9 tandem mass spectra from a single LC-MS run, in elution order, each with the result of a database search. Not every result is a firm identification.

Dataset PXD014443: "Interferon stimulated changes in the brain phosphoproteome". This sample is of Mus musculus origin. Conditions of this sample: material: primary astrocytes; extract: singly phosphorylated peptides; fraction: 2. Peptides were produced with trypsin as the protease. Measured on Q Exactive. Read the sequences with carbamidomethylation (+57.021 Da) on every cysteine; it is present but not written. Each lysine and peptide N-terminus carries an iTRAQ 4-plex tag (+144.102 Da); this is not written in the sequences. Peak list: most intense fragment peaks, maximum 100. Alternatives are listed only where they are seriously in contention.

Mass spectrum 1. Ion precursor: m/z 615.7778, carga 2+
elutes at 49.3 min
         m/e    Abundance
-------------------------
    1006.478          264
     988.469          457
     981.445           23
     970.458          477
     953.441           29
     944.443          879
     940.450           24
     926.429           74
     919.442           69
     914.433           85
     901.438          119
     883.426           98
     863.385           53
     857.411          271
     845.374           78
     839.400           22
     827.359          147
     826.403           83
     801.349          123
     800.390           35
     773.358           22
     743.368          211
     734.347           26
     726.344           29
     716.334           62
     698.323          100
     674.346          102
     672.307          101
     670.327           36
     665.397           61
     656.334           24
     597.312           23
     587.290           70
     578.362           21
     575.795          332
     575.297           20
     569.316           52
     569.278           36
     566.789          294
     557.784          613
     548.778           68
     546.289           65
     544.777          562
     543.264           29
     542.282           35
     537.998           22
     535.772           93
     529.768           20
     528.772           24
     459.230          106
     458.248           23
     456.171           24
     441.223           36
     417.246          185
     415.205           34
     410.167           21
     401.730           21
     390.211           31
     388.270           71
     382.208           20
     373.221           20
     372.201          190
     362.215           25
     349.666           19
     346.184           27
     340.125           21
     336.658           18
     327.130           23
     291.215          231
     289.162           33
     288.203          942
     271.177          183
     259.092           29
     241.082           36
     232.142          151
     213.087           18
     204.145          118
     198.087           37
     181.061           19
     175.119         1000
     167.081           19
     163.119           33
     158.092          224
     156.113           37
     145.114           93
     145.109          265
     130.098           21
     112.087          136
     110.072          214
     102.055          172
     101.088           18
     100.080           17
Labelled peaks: 175.119 -> y1; 288.203 -> y2; 417.246 -> y3; 546.289 -> y4; 674.346 -> y5; 232.142 -> b1; 289.162 -> b2; 390.211 -> b3; 158.092 -> y1-NH3; 271.177 -> y2-NH3; 656.334 -> y5-H2O; 743.368 -> y6-H3PO4; 901.438 -> y8-H3PO4; 372.201 -> b3-H2O; 459.230 -> b4-H3PO4; 587.290 -> b5-H3PO4; 716.334 -> b6-H3PO4; 845.374 -> b7-H3PO4; 204.145 -> a1; 362.215 -> a3; 566.789 -> precursor-H3PO4++; 102.055 -> imm(E); 112.087 -> imm(R-NH3); 145.109 -> tag ion
Suggested sequence: SGTS[Phospho]QEELR
Estimated probability: 0.99
Elemental formula: C43[13C]3H80N14[15N]O22P | Mass error: -0.0 ppm | Share of listed intensity explained: 42% | Taxon: Mus musculus

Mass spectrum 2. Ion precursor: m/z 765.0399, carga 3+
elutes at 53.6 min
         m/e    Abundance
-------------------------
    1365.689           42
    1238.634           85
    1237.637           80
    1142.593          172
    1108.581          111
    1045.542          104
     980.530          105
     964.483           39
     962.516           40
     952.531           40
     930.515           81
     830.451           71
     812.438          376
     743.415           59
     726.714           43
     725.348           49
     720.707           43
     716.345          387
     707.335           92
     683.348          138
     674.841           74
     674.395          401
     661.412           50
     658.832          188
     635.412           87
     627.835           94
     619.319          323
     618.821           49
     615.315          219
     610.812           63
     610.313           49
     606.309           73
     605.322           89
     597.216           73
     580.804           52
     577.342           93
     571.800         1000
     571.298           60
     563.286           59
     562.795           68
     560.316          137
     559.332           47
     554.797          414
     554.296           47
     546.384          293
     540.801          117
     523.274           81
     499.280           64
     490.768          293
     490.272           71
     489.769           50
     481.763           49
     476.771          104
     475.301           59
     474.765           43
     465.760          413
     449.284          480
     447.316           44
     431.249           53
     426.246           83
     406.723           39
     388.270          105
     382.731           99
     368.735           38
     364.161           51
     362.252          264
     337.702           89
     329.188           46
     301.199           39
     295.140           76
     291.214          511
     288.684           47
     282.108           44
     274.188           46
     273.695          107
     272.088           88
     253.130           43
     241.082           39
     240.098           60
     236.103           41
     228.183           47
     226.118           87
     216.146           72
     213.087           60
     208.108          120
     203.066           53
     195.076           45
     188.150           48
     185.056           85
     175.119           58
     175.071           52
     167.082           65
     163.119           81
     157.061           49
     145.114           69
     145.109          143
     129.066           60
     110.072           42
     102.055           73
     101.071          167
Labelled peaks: 291.214 -> y1; 362.252 -> y2; 449.284 -> y3; 577.342 -> y4; 674.395 -> y5; 337.702 -> y5++; 216.146 -> b1; 635.412 -> b3; 382.731 -> b4++; 426.246 -> b5++; 980.530 -> b6; 490.768 -> b6++; 1108.581 -> b7; 554.797 -> b7++; 1237.637 -> b8; 619.319 -> b8++; 1365.689 -> b9; 683.348 -> b9++; 274.188 -> y1-NH3; 559.332 -> y4-H2O; 560.316 -> y4-NH3; 329.188 -> y5-NH3++; 743.415 -> y6-H3PO4; 830.451 -> y7-H3PO4; 716.345 -> y12-H3PO4++; 962.516 -> b6-H2O; 481.763 -> b6-H2O++; 610.313 -> b8-H2O++; 674.841 -> b9-NH3++; 188.150 -> a1; 952.531 -> a6; 226.118 -> internal PQ; 101.071 -> imm(Q); 102.055 -> imm(E); 145.109 -> tag ion; 610.812 -> b8-H2O++ isotope; 1238.634 -> b8 isotope
Suggested sequence: AFKESEQEQSS[Phospho]PQSAK
Estimated probability: 0.90
Not ruled out: AFKESEQEQS[Phospho]SPQSAK (0.10)
Too few site-determining ions to place the modification firmly.
Elemental formula: C86[13C]9H154N24[15N]3O36P | Mass error: -0.9 ppm | Share of listed intensity explained: 46% | Taxon: Mus musculus

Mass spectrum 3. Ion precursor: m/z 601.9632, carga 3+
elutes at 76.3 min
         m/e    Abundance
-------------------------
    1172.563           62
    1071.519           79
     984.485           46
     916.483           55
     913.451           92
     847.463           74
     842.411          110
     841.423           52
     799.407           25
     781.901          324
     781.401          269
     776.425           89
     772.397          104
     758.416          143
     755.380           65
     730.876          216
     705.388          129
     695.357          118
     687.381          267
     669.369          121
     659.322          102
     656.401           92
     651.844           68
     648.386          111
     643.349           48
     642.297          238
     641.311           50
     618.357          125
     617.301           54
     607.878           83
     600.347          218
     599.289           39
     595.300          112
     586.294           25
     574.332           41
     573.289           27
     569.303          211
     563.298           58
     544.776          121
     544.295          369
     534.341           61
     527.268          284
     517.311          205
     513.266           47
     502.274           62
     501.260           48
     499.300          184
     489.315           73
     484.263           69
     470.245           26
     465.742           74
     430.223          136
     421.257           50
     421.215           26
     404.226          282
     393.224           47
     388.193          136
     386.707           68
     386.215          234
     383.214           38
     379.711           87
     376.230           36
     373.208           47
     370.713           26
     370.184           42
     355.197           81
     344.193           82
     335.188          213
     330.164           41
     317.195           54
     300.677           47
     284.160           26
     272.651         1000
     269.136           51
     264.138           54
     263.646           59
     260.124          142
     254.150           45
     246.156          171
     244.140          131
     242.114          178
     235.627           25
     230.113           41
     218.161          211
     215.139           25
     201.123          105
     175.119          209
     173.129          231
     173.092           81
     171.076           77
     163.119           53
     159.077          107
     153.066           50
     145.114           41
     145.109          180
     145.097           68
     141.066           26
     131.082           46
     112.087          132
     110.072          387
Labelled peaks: 175.119 -> y1; 246.156 -> b1; 317.195 -> b2; 404.226 -> b3; 517.311 -> b4; 618.357 -> b5; 705.388 -> b6; 776.425 -> b7; 847.463 -> b8; 244.140 -> y2-H3PO4; 544.295 -> y5-H3PO4; 272.651 -> y5-H3PO4++; 659.322 -> y6-H3PO4; 330.164 -> y6-H3PO4++; 772.397 -> y7-H3PO4; 386.707 -> y7-H3PO4++; 430.223 -> y8-H3PO4++; 465.742 -> y9-H3PO4++; 501.260 -> y10-H3PO4++; 544.776 -> y11-H3PO4++; 595.300 -> y12-H3PO4++; 651.844 -> y13-H3PO4++; 695.357 -> y14-H3PO4++; 730.876 -> y15-H3PO4++; 386.215 -> b3-H2O; 499.300 -> b4-H2O; 600.347 -> b5-H2O; 687.381 -> b6-H2O; 758.416 -> b7-H2O; 916.483 -> b9-H2O; 218.161 -> a1; 376.230 -> a3; 489.315 -> a4; 569.303 -> precursor-H3PO4+++; 131.082 -> internal AS-CO; 141.066 -> internal AS-H2O; 159.077 -> internal AS; 173.129 -> internal SL-CO; 201.123 -> internal SL; 215.139 -> internal LT; 230.113 -> internal SAA; 242.114 -> internal TSA-H2O; 260.124 -> internal TSA; 373.208 -> internal ASLT; 112.087 -> imm(R-NH3); 145.109 -> tag ion
Suggested sequence: TASLTSAASIDGSRS[Phospho]R
Estimated probability: 0.80
Not ruled out: TASLTSAASIDGS[Phospho]RSR (0.20)
Too few site-determining ions to place the modification firmly.
Taxon: Mus musculus

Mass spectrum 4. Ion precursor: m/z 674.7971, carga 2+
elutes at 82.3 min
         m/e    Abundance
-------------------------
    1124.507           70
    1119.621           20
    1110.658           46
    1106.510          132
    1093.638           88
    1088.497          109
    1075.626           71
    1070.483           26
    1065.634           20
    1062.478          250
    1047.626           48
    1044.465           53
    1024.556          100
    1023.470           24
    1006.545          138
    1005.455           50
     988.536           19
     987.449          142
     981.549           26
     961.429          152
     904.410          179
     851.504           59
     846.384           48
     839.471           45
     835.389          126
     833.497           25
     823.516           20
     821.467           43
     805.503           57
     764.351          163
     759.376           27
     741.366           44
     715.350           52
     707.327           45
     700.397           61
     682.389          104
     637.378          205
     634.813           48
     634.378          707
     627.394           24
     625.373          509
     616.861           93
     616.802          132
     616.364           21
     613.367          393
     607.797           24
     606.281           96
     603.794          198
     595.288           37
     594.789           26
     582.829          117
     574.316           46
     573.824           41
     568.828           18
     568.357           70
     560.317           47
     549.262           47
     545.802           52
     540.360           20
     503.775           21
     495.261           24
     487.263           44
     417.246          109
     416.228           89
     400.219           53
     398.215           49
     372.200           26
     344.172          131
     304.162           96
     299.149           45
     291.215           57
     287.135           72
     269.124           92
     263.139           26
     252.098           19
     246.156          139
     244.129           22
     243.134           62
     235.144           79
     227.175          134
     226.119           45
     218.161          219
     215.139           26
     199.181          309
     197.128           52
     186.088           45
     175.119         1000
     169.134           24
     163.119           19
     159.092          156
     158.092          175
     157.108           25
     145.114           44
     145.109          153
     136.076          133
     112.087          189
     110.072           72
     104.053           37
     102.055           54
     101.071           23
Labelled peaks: 175.119 -> y1; 549.262 -> y4; 606.281 -> y5; 707.327 -> y6; 764.351 -> y7; 835.389 -> y8; 246.156 -> b1; 157.108 -> y1-H2O; 158.092 -> y1-NH3; 344.172 -> y2-NH3; 904.410 -> y9-H3PO4; 1005.455 -> y10-H3PO4; 416.228 -> b3-H3PO4; 487.263 -> b4-H3PO4; 759.376 -> b8-H3PO4; 218.161 -> a1; 287.135 -> internal AGTG; 104.053 -> imm(M); 112.087 -> imm(R-NH3); 159.092 -> imm(W); 145.109 -> tag ion
Suggested sequence: TTS[Phospho]AGTGGMWR
Estimated probability: 0.95
Elemental formula: C50[13C]3H86N16[15N]O20PS | Mass error: +2.4 ppm | Share of listed intensity explained: 32%

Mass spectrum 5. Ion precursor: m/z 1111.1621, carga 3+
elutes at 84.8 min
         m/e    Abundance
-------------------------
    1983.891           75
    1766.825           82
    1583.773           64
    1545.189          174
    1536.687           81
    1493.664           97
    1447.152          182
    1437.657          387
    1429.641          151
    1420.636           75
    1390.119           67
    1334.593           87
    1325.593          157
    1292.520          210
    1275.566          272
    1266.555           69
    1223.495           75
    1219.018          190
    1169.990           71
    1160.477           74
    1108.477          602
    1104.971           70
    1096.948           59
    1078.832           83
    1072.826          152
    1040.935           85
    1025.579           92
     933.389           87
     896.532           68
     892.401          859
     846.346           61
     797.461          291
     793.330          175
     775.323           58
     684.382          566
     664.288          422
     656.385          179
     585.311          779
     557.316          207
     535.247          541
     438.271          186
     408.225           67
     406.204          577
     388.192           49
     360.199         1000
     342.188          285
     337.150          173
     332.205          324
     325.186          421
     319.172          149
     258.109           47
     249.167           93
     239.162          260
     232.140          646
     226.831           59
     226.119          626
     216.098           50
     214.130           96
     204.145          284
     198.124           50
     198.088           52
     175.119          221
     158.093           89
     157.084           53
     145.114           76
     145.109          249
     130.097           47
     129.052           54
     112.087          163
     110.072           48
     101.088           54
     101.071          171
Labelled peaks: 175.119 -> y1; 319.172 -> y3; 406.204 -> y4; 535.247 -> y5; 664.288 -> y6; 793.330 -> y7; 892.401 -> y8; 1108.477 -> y10; 1223.495 -> y11; 232.140 -> b1; 360.199 -> b2; 585.311 -> b4; 684.382 -> b5; 797.461 -> b6; 896.532 -> b7; 1025.579 -> b8; 1334.593 -> b23++; 158.093 -> y1-NH3; 214.130 -> y2-H2O; 388.192 -> y4-H2O; 775.323 -> y7-H2O; 1292.520 -> y12-H3PO4; 933.389 -> y18-H3PO4++; 1040.935 -> y20-H3PO4++; 1104.971 -> y21-H3PO4++; 1219.018 -> y23-H3PO4++; 1275.566 -> y24-H3PO4++; 1437.657 -> y27-H3PO4++; 342.188 -> b2-H2O; 1325.593 -> b23-H2O++; 1390.119 -> b24-H2O++; 204.145 -> a1; 332.205 -> a2; 557.316 -> a4; 656.385 -> a5; 198.088 -> internal QS-H2O; 198.124 -> internal QP-CO; 216.098 -> internal QS; 226.119 -> internal QP; 258.109 -> internal EQ; 325.186 -> internal PQV; 438.271 -> internal PQVL; 101.071 -> imm(Q); 112.087 -> imm(R-NH3); 145.109 -> tag ion
Suggested sequence: SQPQVLVEQSQSASGRDS[Phospho]DTDVEEESSGR
Estimated probability: 0.80
Not ruled out: SQPQVLVEQSQS[Phospho]ASGRDSDTDVEEESSGR (0.10); SQPQVLVEQSQSAS[Phospho]GRDSDTDVEEESSGR (0.05)
Too few site-determining ions to place the modification firmly.
Taxon: Mus musculus

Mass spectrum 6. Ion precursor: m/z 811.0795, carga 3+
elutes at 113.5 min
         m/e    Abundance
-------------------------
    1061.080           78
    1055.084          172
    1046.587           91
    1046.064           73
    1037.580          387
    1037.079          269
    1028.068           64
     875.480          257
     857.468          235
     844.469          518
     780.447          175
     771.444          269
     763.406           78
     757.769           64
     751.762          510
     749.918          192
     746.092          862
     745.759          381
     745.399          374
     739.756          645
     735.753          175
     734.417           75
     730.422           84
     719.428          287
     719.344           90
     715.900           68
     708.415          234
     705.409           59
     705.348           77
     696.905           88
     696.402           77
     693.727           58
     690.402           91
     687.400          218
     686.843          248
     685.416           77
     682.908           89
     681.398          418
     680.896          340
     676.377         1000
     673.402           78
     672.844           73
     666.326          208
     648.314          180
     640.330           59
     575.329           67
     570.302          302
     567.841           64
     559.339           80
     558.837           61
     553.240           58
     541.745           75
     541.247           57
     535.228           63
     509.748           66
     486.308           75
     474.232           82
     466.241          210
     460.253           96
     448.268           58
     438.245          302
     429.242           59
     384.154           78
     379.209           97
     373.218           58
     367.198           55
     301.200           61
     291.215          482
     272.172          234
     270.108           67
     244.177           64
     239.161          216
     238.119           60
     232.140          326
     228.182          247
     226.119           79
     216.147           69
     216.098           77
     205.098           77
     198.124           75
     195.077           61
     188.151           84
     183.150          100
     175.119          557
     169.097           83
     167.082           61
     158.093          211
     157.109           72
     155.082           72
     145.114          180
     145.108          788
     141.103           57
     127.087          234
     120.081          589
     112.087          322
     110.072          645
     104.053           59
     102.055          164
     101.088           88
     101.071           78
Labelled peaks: 175.119 -> y1; 232.140 -> y2; 379.209 -> y3; 466.241 -> y4; 676.377 -> y6; 216.147 -> b1; 719.428 -> b5; 745.399 -> b10++; 157.109 -> y1-H2O; 158.093 -> y1-NH3; 844.469 -> y8-H3PO4; 558.837 -> y9-H3PO4++; 672.844 -> y10-NH3++; 680.896 -> y11-H3PO4++; 875.480 -> b7-H3PO4; 438.245 -> b7-H3PO4++; 696.402 -> b10-H3PO4++; 188.151 -> a1; 112.087 -> imm(R-NH3); 120.081 -> imm(F); 145.108 -> tag ion; 559.339 -> y9-H3PO4++ isotope; 681.398 -> y11-H3PO4++ isotope; 696.905 -> b10-H3PO4++ isotope
Suggested sequence: ASSGKSS[Phospho]PFKVS[Phospho]PLSFGR
Estimated probability: 0.85
Not ruled out: ASSGKS[Phospho]SPFKVS[Phospho]PLSFGR (0.10)
Too few site-determining ions to place the modification firmly.
Elemental formula: C94[13C]9H169N26[15N]3O34P2 | Mass error: +3.8 ppm | Share of listed intensity explained: 38% | Taxon: Mus musculus

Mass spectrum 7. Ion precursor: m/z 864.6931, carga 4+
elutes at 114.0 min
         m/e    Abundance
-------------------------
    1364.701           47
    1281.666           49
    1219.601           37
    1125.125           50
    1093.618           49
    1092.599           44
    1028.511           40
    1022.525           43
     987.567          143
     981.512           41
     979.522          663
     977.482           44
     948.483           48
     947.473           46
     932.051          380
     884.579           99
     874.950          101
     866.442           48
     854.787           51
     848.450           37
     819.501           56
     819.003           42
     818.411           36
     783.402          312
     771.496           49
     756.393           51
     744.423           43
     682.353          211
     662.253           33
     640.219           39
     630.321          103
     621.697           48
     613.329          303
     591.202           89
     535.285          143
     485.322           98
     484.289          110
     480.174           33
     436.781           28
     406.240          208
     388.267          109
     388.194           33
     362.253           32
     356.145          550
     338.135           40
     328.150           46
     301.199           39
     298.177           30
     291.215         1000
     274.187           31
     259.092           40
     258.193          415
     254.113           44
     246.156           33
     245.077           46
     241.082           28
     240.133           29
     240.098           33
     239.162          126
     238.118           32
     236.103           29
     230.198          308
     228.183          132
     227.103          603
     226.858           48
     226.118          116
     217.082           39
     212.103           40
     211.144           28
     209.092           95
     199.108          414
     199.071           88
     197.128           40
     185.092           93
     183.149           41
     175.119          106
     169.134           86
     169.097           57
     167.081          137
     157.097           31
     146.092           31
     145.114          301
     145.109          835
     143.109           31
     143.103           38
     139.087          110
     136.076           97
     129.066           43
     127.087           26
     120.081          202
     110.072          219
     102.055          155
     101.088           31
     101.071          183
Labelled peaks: 291.215 -> y1; 406.240 -> y2; 535.285 -> y3; 682.353 -> y4; 783.402 -> y5; 979.522 -> y7; 1092.599 -> y8; 819.003 -> y10++; 932.051 -> y12++; 621.697 -> y12+++; 948.483 -> y20+++; 258.193 -> b1; 484.289 -> b3; 613.329 -> b4; 274.187 -> y1-NH3; 987.567 -> y13-NH3++; 1281.666 -> y18-NH3++; 866.442 -> b7-H3PO4; 230.198 -> a1; 169.134 -> internal PV-CO; 183.149 -> internal LP-CO; 197.128 -> internal PV; 199.071 -> internal SE-H2O; 199.108 -> internal PE-CO; 209.092 -> internal PE-H2O; 211.144 -> internal LP; 217.082 -> internal SE; 226.118 -> internal QP; 227.103 -> internal PE; 241.082 -> internal EE-H2O; 245.077 -> internal ED; 259.092 -> internal EE; 298.177 -> internal PVT; 338.135 -> internal PEE-H2O; 356.145 -> internal PEE; 771.496 -> internal PEKK; 884.579 -> internal PEKKL; 101.071 -> imm(Q); 102.055 -> imm(E); 120.081 -> imm(F); 145.109 -> tag ion; 819.501 -> y10++ isotope
Suggested sequence: LPEEPS[Phospho]SEDEQQPEKKLPVTFEDK
Estimated probability: 0.60
Not ruled out: LPEEPSS[Phospho]EDEQQPEKKLPVTFEDK (0.40)
Too few site-determining ions to place the modification firmly.
Taxon: Mus musculus

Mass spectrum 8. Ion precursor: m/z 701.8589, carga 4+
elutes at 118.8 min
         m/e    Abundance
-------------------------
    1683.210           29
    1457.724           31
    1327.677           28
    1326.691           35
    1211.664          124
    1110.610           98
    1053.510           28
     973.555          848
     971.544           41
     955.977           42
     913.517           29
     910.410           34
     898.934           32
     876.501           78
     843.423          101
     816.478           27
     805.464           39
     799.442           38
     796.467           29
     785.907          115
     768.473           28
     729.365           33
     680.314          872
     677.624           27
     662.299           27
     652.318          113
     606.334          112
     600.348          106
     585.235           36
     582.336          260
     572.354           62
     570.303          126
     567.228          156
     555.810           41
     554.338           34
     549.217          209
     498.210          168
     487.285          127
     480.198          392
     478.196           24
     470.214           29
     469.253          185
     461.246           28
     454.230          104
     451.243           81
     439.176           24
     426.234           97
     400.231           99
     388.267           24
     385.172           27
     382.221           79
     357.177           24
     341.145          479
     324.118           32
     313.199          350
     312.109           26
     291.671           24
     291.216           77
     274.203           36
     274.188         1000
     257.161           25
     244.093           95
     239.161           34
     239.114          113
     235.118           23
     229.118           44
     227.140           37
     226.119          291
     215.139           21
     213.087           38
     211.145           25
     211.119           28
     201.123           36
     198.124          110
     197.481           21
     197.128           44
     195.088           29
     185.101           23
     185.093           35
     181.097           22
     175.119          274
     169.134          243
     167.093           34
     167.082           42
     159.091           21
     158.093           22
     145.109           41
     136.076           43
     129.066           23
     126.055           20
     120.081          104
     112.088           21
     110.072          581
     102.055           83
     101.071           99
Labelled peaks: 175.119 -> y1; 274.188 -> y2; 805.464 -> y6; 876.501 -> y7; 973.555 -> y8; 487.285 -> y8++; 1110.610 -> y9; 555.810 -> y9++; 1211.664 -> y10; 606.334 -> y10++; 1326.691 -> y11; 1457.724 -> y12; 729.365 -> y12++; 785.907 -> y13++; 843.423 -> y14++; 955.977 -> y16++; 312.109 -> b1; 498.210 -> b3; 585.235 -> b4; 158.093 -> y1-NH3; 257.161 -> y2-NH3; 898.934 -> y15-NH3++; 313.199 -> b2-H3PO4; 400.231 -> b3-H3PO4; 480.198 -> b3-H2O; 567.228 -> b4-H2O; 600.348 -> b5-H3PO4; 680.314 -> b5-H2O; 796.467 -> b7-H3PO4; 470.214 -> a3; 169.134 -> internal PV-CO; 197.128 -> internal PV; 198.124 -> internal PQ-CO; 201.123 -> internal SI; 211.119 -> internal TH-CO; 211.145 -> internal IP; 226.119 -> internal PQ; 229.118 -> internal DI; 235.118 -> internal HP; 239.114 -> internal TH; 244.093 -> internal QD; 341.145 -> internal PQD; 357.177 -> internal QDI; 454.230 -> internal PQDI; 101.071 -> imm(Q); 110.072 -> imm(H); 112.088 -> imm(R-NH3); 145.109 -> tag ion
Suggested sequence: S[Phospho]VSSIPVPQDIMDTHPASGKDVR
Estimated probability: 0.90
Elemental formula: C111[13C]6H195N32[15N]2O41PS | Mass error: +8.7 ppm | Share of listed intensity explained: 76% | Taxon: Mus musculus

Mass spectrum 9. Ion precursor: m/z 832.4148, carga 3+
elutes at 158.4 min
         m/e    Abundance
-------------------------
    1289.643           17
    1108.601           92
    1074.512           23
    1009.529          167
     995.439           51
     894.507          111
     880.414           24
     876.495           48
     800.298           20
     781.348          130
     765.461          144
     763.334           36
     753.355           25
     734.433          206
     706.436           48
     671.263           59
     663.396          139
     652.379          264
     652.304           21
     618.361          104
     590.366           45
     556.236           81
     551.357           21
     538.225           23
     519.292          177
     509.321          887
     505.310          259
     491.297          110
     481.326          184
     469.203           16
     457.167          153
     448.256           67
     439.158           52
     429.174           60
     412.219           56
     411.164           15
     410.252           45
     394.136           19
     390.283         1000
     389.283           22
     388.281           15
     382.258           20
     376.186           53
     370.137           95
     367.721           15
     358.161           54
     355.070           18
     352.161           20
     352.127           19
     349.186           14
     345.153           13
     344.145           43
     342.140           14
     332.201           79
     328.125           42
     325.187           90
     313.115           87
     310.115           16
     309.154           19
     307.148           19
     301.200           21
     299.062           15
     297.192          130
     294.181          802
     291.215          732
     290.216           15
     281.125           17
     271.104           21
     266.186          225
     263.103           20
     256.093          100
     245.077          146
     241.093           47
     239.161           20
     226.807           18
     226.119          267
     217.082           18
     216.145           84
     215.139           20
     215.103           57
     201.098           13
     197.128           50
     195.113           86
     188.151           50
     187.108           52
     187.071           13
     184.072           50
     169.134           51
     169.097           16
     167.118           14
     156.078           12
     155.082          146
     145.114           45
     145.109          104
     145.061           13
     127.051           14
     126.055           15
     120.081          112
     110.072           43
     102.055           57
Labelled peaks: 291.215 -> y1; 390.283 -> y2; 505.310 -> y3; 652.379 -> y4; 765.461 -> y5; 894.507 -> y6; 1009.529 -> y7; 1108.601 -> y8; 216.145 -> b1; 410.252 -> b3; 509.321 -> b4; 663.396 -> b6; 734.433 -> b7; 876.495 -> y6-H2O; 188.151 -> a1; 382.258 -> a3; 481.326 -> a4; 706.436 -> a7; 127.051 -> internal GS-H2O; 145.061 -> internal GS; 155.082 -> internal PG; 167.118 -> internal PP-CO; 169.134 -> internal PV-CO; 187.071 -> internal GE; 187.108 -> internal VD-CO; 195.113 -> internal PP; 197.128 -> internal PV; 215.103 -> internal VD; 217.082 -> internal DE-CO; 226.119 -> internal PGA; 245.077 -> internal DE; 263.103 -> internal FD; 294.181 -> internal PPV; 325.187 -> internal VPGA; 344.145 -> internal EVD; 358.161 -> internal DEL; 376.186 -> internal LFD; 448.256 -> internal PPVPG; 519.292 -> internal PPVPGA; 102.055 -> imm(E); 120.081 -> imm(F); 145.109 -> tag ion
Suggested sequence: APPVPGAVS[Phospho]GGSGEVDELFDVK
Estimated probability: 0.70
Not ruled out: APPVPGAVSGGS[Phospho]GEVDELFDVK (0.30)
Too few site-determining ions to place the modification firmly.
Taxon: Mus musculus